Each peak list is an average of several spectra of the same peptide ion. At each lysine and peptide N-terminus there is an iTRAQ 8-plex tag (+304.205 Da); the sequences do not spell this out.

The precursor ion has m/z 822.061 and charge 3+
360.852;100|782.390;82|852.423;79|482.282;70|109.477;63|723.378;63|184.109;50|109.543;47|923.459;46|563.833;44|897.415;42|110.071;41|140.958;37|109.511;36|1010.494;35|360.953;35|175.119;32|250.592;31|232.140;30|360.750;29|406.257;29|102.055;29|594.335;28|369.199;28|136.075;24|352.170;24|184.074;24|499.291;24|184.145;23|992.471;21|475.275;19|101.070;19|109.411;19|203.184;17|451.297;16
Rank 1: TSTEEASNAMQLDGQDLHGR (very strong, 99%)
PTMs: only the fixed ones | Formula: C92[13C]7H162N31[15N]O39S | Calculated monoisotopic mass: 2463.1603 Da | Matched intensity: 51% | Cleavages seen: 12 of 19 | Species: Arabidopsis thaliana
Fragment annotation:
101.070	immonium Q
102.055	immonium E
110.071	immonium H
175.119	y(1)
232.140	y(2)
352.170	y(3)-NH3
369.199	y(3)
406.257	b(1)
482.282	y(4)
594.335	b(3)
723.378	b(4)
782.390	y(7)
852.423	b(5)
897.415	y(8)
923.459	b(6)
1010.494	b(7)

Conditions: The biological material was derived from Arabidopsis thaliana. Dissociation method: HCD.